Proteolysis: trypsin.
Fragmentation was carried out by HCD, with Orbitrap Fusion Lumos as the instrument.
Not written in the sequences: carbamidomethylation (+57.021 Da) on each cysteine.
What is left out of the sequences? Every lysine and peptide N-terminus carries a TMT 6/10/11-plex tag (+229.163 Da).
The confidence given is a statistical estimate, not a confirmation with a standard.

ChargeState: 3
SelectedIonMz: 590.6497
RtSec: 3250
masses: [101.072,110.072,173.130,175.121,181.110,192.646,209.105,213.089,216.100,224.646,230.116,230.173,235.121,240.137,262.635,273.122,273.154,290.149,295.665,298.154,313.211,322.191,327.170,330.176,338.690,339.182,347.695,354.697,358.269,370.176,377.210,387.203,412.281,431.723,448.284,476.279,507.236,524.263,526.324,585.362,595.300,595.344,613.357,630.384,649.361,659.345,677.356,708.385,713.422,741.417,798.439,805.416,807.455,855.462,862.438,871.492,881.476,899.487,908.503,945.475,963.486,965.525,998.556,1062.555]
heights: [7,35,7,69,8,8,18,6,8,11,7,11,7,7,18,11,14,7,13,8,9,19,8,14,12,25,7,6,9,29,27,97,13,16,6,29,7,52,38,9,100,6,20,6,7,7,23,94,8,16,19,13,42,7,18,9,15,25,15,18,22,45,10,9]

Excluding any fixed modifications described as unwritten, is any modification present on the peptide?
Yes, modified as follows: oxidation on M1.

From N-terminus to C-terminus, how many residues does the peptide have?
14 residues long.

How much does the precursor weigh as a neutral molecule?
Computed: 1768.927 Da. Method: (m/z − 1.00728) × 3.

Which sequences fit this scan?
M(ox)VNSQGTVIAHPDR
Certainty: 0.99
Could also be: none

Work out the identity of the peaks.
101.072 is imm(Q), 110.072 is imm(H), 175.121 is y1, 181.110 is int(AH-CO), 209.105 is int(AH), 213.089 is int(PD), 216.100 is int(SQ), 230.173 is intact tag, 235.121 is int(HP), 262.635 is y4^2, 273.122 is y2-NH3, 290.149 is y2, 298.154 is y5^2, 322.191 is int(IAH), 354.697 is y6^2, 370.176 is y3-NH3, 377.210 is b1, 387.203 is y3, 412.281 is b2-CH4SO, 448.284 is a2, 476.279 is b2, 507.236 is y4-NH3, 524.263 is y4, 526.324 is b3-CH4SO, 595.300 is y5, 613.357 is b4-CH4SO, 649.361 is a4, 659.345 is b4-H2O, 677.356 is b4, 708.385 is y6, 741.417 is b5-CH4SO, 798.439 is b6-CH4SO, 805.416 is b5, 807.455 is y7, 862.438 is b6, 899.487 is b7-CH4SO, 908.503 is y8, 945.475 is b7-H2O, 963.486 is b7, 965.525 is y9, 998.556 is b8-CH4SO, 1062.555 is b8